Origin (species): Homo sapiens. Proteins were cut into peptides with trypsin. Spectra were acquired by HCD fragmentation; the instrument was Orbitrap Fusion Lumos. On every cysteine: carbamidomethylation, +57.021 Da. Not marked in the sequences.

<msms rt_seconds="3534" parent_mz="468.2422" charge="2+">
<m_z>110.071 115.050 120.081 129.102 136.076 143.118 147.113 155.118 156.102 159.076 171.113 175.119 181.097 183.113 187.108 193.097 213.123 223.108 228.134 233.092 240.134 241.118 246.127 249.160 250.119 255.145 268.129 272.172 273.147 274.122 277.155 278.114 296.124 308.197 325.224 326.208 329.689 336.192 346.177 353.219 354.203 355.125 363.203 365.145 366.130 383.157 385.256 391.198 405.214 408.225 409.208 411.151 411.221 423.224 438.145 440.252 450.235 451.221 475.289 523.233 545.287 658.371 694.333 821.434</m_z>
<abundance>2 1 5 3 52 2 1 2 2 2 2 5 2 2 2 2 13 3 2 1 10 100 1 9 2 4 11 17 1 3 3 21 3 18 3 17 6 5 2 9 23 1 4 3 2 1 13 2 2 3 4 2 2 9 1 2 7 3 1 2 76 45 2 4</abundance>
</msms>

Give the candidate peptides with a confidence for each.
GGYLCIPR
Reliability: 0.90
Alternatives: GGYLCLPR (0.05)
Leucine and isoleucine cannot be told apart here.

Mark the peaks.
545.287 → y(4)
136.076 → immonium Y
658.371 → y(5)
278.114 → b(3)
272.172 → y(2)
385.256 → y(3)
249.160 → internal YL-28
329.689 → y(5)^2+
175.119 → y(1)
821.434 → y(6)
363.203 → a(4)
255.145 → y(2)-17
274.122 → internal LC
277.155 → internal YL
411.221 → y(6)^2+
391.198 → b(4)
250.119 → a(3)
246.127 → internal LC-28
273.147 → y(4)^2+
115.050 → b(2)